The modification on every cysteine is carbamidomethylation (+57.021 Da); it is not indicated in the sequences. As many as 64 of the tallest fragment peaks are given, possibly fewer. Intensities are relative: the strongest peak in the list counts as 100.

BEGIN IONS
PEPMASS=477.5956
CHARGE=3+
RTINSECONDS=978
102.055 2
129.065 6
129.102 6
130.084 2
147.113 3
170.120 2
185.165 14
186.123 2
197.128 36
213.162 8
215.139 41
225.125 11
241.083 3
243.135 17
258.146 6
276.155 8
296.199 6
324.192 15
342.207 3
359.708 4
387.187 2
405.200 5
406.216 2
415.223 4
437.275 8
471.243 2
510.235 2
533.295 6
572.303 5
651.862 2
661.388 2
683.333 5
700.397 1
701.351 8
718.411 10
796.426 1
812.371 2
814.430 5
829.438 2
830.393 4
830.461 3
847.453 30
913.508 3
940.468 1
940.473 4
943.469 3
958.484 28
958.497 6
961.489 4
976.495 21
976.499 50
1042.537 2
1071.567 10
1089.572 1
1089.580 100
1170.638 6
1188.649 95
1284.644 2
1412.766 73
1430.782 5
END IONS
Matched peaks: 147.113 (y1 +K); 276.155 (y2 +E); 405.200 (y3 +E); 533.295 (y4 +K); 661.388 (y5 +K); 718.411 (y6 +G); 359.708 (y6(2+)); 847.453 (y7 +E); 976.495 (y8 +E); 1089.580 (y9 +I); 1188.649 (y10 +V); 243.135 (b2 +EI); 342.207 (b3 +V); 129.102 (y1-18); 130.084 (y1-17); 258.146 (y2-18); 387.187 (y3-18); 700.397 (y6-18); 829.438 (y7-18); 415.223 (y7-18(2+)); 958.484 (y8-18); 1071.567 (y9-18); 1170.638 (y10-18); 225.125 (b2-18); 324.192 (b3-18); 437.275 (b4-18); 102.055 (a1); 215.139 (a2); 1430.782 (p); 185.165 (int IV-28); 186.123 (int GK); 213.162 (int IV); 471.243 (int VIEE)
Call: EIVIEEGKKEEK 0.99
Intensity explained: 67%
Bonds covered: 10 of 11
Source protein: Plasma membrane intrinsic polypeptide (LOC101488235, Q9SMK5)
Residues: 159-170
Organism: Cicer arietinum
Measured neutral mass: 1429.765 Da
Residues whose order the peaks leave open: E1-I2

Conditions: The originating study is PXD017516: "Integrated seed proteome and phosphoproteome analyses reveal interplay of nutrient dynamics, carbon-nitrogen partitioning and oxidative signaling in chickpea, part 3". The specimen is from Cicer arietinum. Protein cleavage by trypsin. Instrument = TripleTOF 6600.